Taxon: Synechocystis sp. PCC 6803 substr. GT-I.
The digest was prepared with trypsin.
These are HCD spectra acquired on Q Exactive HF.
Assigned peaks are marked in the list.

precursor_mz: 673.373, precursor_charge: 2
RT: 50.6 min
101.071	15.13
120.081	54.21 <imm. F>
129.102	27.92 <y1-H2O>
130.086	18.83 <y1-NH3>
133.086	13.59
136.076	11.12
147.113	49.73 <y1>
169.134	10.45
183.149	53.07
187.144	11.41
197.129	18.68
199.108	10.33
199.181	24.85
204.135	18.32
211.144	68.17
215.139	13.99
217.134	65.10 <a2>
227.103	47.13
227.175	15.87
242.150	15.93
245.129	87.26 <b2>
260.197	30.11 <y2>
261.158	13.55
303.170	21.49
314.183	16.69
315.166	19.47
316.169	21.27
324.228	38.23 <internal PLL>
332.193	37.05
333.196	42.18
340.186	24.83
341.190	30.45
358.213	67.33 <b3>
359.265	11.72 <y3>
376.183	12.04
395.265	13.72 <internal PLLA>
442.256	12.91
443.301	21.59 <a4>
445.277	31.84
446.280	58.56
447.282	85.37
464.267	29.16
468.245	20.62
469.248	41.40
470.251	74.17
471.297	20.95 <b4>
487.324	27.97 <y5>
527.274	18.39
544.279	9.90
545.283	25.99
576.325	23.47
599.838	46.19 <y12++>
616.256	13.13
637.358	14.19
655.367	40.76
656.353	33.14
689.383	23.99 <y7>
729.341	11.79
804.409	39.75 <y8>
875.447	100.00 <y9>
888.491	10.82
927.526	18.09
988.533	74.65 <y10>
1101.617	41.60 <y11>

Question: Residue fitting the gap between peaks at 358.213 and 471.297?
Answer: The observed gap, 113.084, agrees with the residue mass of leucine or isoleucine (L/I), 113.084.

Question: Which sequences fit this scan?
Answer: FPLLADSDGAVIK [99%]